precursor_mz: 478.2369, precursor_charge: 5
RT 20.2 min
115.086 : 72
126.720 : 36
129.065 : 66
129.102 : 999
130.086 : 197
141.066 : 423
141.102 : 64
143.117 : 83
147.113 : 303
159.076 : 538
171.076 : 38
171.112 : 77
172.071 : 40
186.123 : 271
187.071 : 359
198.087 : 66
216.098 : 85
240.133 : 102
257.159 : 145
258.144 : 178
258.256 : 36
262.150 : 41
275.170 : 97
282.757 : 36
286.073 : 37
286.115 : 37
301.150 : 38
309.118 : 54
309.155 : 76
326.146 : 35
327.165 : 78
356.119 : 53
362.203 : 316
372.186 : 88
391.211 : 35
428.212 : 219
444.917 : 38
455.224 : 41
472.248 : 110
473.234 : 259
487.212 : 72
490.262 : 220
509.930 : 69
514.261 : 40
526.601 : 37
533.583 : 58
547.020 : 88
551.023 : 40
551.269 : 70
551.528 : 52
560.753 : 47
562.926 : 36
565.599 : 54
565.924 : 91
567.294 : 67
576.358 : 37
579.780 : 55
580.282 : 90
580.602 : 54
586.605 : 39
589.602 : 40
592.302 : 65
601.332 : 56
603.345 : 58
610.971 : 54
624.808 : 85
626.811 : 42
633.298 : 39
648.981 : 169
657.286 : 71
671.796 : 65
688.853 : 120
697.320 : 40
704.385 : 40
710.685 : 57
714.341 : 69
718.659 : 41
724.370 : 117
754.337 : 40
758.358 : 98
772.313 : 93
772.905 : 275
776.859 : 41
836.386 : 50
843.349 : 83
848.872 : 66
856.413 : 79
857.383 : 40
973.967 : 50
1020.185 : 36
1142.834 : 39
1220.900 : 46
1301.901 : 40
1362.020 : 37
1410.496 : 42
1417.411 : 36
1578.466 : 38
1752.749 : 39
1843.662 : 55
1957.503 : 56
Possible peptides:
1. ADAGKDGNNPAKN(+0.98)RDASTLQSQK [99%]
Backbone bonds with an ion: 14 of 22
Order not shown by the fragments: A1-D2, G4-K5, D6-N9, R14-S17
Fragment matches: 129.102: y1-H2O, 159.076: a2, 187.071: b2, 362.203: y3, 147.113: y1, 772.905: y14(2+), 473.234: y4-NH3, 490.262: y4, 130.086: y1-NH3, 258.144: y2-NH3, 648.981: y18(3+), 257.159: y2-H2O, 688.853: y12(2+), 724.370: y13(2+), 472.248: y4-H2O, 275.170: y2, 372.186: int. DAGK, 624.808: y11(2+), 843.349: b9, 567.294: y10(2+), 603.345: y5, 710.685: y20(3+), 754.337: b15-H2O(2+), 704.385: y6, 697.320: b14-NH3(2+), 633.298: b19(3+), 301.150: int. GKD, 286.115: int. GNN, 326.146: int. NNP

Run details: Source species: Homo sapiens. Sample details: clinical group: histologically normal; time: adult; material: B cells; extract: basic reversed-phase peptide fractionation; method: basic reversed-phase fractionation, LTQ Orbitrap Elite; fraction: 12. The protease used was trypsin. The fragments were produced by HCD.